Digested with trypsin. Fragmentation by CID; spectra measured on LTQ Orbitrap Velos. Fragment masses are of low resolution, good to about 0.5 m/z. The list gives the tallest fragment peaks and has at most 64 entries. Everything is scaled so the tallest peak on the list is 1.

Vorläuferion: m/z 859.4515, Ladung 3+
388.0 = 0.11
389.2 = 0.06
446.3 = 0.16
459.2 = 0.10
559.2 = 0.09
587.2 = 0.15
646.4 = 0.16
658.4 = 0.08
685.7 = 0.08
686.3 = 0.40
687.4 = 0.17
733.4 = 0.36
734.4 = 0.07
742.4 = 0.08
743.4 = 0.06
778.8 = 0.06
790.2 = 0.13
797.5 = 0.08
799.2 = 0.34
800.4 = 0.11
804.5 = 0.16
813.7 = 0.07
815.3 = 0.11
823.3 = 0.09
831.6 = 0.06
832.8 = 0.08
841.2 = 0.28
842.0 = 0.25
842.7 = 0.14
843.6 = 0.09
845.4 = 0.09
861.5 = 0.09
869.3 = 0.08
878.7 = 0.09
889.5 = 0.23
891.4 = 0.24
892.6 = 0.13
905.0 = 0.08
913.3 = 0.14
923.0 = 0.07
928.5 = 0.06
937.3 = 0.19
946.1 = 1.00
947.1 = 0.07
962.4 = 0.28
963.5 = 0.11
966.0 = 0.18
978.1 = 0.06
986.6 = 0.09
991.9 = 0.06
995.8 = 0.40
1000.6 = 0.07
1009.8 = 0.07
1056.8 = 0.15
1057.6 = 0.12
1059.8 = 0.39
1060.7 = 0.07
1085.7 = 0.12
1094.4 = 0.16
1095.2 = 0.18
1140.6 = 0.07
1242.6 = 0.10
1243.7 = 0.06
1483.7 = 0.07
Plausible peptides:
- [Gln->pyro-Glu]-QIYAQVINDLTGTTLASASSLGLEK, near certain, 99%
Modified residues: cyclisation to pyroglutamate on the N-terminus
Error: -2.1 ppm
Intensity explained: 63%
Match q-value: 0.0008
Measured neutral mass: 2575.333 Da
Ions assigned:
- 446.3: y4
- 459.2: b4
- 559.2: y5 or a5
- 587.2: b5
- 646.4: y6
- 658.4: a6
- 686.3: b6
- 687.4: b6 isotope
- 733.4: y7
- 734.4: y7 isotope
- 742.4: b14-H2O^2+
- 799.2: b15-H2O^2+ or b7
- 804.5: y8
- 889.5: y18^2+
- 891.4: y9
- 892.6: y9 isotope
- 946.1: y19^2+
- 962.4: y10
- 963.5: y10 isotope
- 966.0: b19^2+
- 986.6: y20-H2O^2+
- 995.8: y20^2+
- 1009.8: b20^2+
- 1059.8: y21^2+
- 1085.7: b22-H2O^2+
- 1095.2: y22^2+
- 1242.6: b11
- 1243.7: b11 isotope
- 1483.7: b14-H2O